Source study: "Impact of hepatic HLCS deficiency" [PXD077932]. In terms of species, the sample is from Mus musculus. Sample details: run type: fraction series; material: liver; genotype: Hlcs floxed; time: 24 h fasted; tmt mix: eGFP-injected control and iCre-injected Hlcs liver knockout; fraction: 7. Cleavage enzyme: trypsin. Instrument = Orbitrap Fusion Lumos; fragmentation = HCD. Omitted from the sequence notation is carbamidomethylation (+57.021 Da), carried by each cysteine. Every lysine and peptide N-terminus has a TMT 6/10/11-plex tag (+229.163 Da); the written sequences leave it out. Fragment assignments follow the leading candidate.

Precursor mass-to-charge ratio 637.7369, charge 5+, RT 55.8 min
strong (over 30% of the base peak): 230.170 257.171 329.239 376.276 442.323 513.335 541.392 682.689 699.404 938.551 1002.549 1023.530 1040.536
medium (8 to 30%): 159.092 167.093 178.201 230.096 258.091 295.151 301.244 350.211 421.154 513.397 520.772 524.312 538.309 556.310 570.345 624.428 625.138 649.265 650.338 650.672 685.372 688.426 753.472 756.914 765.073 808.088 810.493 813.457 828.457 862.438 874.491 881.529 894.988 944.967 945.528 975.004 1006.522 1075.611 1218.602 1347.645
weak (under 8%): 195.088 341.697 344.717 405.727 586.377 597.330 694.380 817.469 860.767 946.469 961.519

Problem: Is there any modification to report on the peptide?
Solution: Yes, it is modified: oxidation on M4.

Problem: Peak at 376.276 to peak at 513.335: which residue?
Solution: The match is histidine (H): gap 137.059, residue mass 137.059.

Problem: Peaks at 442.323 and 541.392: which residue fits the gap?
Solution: The distance between the peaks is 99.069, which fits the residue mass of valine (V), 99.068.

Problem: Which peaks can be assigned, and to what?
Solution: 159.092 [imm(W)], 167.093 [int. GH-CO], 195.088 [int. GH], 230.096 [int. PC-CO], 230.170 [cleaved tag], 257.171 [y2^2+], 258.091 [int. PC], 301.244 [a1], 329.239 [b1], 341.697 [y3-NH3^2+], 350.211 [y3^2+], 376.276 [y1], 405.727 [y4-H2O^2+], 421.154 [int. PCY], 442.323 [b2], 513.335 [y2], 513.397 [a3], 520.772 [y6^2+], 541.392 [b3], 570.345 [int. DKP], 586.377 [int. LDK], 624.428 [b4-CH4SO], 649.265 [int. PCYLD], 650.338 [y11^3+], 650.672 [y11^3+ iso1], 682.689 [y12^3+], 685.372 [int. DKPD], 688.426 [b4], 753.472 [b5-CH4SO], 756.914 [y8^2+], 810.493 [b6-CH4SO], 813.457 [y9^2+], 817.469 [b5], 828.457 [y4], 874.491 [b6], 881.529 [b7-CH4SO], 894.988 [y10^2+], 938.551 [b8-CH4SO], 945.528 [b7], 975.004 [y11^2+], 1002.549 [b8], 1006.522 [int. PCYLDK], 1023.530 [y12^2+], 1040.536 [y6], 1075.611 [b9-CH4SO]

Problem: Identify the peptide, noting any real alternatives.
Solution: VLVM(+15.99)EGAGHPCYLDKPDEWHK, almost certain

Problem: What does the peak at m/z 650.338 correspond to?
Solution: The peak at m/z 650.338 is the ion y11^3+, which here means the last 11 residues (CYLDKPDEWHK), charge 3+.

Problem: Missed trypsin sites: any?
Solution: None were missed.